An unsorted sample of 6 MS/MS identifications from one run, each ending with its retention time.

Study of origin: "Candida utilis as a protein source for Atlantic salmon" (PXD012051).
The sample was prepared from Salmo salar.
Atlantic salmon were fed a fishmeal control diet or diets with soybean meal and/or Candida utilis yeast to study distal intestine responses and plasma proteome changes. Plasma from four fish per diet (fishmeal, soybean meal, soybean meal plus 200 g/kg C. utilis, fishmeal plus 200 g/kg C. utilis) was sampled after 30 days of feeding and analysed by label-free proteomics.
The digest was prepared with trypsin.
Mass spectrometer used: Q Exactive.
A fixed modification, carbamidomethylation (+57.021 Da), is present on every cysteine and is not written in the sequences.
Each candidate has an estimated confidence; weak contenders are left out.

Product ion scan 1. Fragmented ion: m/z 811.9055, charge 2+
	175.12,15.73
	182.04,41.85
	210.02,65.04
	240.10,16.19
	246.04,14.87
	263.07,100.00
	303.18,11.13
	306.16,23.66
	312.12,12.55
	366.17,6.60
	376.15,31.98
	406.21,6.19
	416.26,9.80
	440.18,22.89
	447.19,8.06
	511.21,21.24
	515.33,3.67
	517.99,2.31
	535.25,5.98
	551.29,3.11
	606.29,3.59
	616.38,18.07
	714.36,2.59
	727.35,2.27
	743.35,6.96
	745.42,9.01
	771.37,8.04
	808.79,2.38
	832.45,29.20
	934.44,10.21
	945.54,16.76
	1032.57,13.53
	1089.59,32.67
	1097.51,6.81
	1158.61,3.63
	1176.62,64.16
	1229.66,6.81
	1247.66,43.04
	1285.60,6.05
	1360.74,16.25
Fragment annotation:
175.12 → y1 +R
303.18 → y2 +Q
416.26 → y3 +I
515.33 → y4 +V
616.38 → y5 +T
745.42 → y6 +E
832.45 → y7 +S
945.54 → y8 +L
1032.57 → y9 +S
1089.59 → y10 +G
1176.62 → y11 +S
1247.66 → y12 +A
1360.74 → y13 +I
263.07 → b2 +DM[Oxidation]
376.15 → b3 +I
447.19 → b4 +A
1158.61 → y11-H2O
Proposed peptide: DM[Oxidation]IASGSLSETVIQR [0.99]
Retention time: 69.8 min

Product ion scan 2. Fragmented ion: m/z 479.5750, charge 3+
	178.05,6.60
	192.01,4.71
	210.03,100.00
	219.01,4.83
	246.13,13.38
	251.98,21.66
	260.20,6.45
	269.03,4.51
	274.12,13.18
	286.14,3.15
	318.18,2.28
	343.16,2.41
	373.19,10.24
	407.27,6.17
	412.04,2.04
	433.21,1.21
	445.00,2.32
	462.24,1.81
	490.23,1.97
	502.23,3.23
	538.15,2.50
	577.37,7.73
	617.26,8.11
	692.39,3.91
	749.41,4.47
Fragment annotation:
260.20 → y2 +IK
407.27 → y3 +F
577.37 → y5 +VA
692.39 → y6 +D
749.41 → y7 +G
274.12 → b2 +CL
373.19 → b3 +V
502.23 → b4 +E
617.26 → b5 +D
246.13 → a2
286.14 → int DVA
318.18 → int VAF
343.16 → int AGDV
433.21 → int DVAF
Proposed peptide: CLVEDAGDVAFIK [0.99]
Retention time: 87.8 min

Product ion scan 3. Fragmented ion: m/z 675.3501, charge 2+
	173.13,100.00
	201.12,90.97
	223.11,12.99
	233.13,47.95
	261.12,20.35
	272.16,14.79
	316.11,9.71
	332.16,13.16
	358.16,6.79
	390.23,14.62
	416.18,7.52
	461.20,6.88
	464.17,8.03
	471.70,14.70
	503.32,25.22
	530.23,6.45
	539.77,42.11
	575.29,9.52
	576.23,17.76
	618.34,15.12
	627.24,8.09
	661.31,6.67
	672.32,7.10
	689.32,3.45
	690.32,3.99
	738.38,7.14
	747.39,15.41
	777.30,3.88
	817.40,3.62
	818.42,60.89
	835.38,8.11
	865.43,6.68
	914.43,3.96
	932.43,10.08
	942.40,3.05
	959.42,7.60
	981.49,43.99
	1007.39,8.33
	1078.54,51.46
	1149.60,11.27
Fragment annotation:
390.23 → y3 +KDK
503.32 → y4 +L
618.34 → y5 +D
747.39 → y6 +E
818.42 → y7 +A
981.49 → y8 +Y
1078.54 → y9 +P
539.77 → y9²⁺
575.29 → y10²⁺ +A
201.12 → b2 +SL
272.16 → b3 +A
173.13 → a2
233.13 → int PY-CO
261.12 → int PY
316.11 → int AED
332.16 → int APY
461.20 → int PYAE
576.23 → int PYAED
689.32 → int PYAEDL
Proposed peptide: SLAPYAEDLKDK [0.99]
Retention time: 47.2 min

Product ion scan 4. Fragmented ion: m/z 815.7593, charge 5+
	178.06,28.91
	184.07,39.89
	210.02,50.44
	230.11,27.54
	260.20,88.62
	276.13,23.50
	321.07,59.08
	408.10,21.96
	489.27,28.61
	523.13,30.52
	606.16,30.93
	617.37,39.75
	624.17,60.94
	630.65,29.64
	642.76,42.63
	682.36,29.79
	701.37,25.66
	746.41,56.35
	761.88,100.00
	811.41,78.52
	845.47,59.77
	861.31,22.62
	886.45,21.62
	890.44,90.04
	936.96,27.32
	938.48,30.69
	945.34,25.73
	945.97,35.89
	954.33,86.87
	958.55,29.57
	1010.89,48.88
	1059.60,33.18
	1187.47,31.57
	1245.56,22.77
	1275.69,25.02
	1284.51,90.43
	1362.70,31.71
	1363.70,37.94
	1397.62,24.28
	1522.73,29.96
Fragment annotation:
260.20 → y2 +LK
489.27 → y4 +ND
617.37 → y5 +K
746.41 → y6 +E
845.47 → y7 +V
958.55 → y8 +L
1059.60 → y9 +T
1275.69 → y11 +SE
1362.70 → y12 +S
1522.73 → y13 +C
761.88 → y13²⁺
811.41 → y14²⁺ +V
890.44 → y16²⁺ +SA
321.07 → b2 +CC
408.10 → b3 +S
523.13 → b4 +D
624.17 → b5 +T
861.31 → b14²⁺
954.33 → b16²⁺ +AD
1010.89 → b17²⁺ +L
945.97 → y17-NH3²⁺
606.16 → b5-H2O
945.34 → b16-H2O²⁺
276.13 → int FQ
1363.70 → y12 isotope
Proposed peptide: CCSDTPPEDCERDVADLFQSAVCSSETLVEKNDLK [0.99]
Retention time: 124.2 min

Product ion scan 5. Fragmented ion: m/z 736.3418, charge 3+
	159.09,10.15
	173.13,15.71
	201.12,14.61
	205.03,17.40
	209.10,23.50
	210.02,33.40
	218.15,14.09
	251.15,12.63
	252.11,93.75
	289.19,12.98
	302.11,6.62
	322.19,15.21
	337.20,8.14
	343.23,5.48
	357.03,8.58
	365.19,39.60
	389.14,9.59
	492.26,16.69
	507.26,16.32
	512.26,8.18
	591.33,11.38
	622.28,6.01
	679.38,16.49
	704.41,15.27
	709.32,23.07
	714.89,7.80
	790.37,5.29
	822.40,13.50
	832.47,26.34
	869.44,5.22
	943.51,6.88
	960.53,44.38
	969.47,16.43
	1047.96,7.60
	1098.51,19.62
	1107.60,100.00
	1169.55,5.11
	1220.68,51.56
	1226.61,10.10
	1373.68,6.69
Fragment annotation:
218.15 → y2 +AK
289.19 → y3 +A
507.26 → y5 +SM
622.28 → y6 +D
709.32 → y7 +S
822.40 → y8 +L
969.47 → y9 +F
1098.51 → y10 +E
1226.61 → y11 +K
1373.68 → y12 +F
201.12 → b2 +IS
173.13 → a2
389.14 → int SWD
159.09 → imm(W)
Proposed peptide: ISNSWDMFKEFLSDSMAAK [0.99]
Retention time: 129.3 min

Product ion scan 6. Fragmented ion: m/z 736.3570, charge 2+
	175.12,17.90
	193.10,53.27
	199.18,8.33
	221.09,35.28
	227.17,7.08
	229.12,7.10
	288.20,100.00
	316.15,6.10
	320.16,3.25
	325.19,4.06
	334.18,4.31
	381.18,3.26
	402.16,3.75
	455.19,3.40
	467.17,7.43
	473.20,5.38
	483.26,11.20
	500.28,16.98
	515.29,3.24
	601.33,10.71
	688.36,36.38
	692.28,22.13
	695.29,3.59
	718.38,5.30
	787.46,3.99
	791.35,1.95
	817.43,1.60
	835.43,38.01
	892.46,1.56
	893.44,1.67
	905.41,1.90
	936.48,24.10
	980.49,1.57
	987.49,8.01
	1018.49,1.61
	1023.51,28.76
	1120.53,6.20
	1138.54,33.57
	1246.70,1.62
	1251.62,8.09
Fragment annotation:
175.12 → y1 +R
288.20 → y2 +I
500.28 → y4 +PD
601.33 → y5 +T
688.36 → y6 +S
835.43 → y7 +F
936.48 → y8 +T
1023.51 → y9 +S
1138.54 → y10 +D
1251.62 → y11 +L
221.09 → b2 +GY
334.18 → b3 +L
483.26 → y4-NH3
1120.53 → y10-H2O
193.10 → a2
229.12 → int LD
Proposed peptide: GYLDSTFSTPDIR [0.99]
Retention time: 87.2 min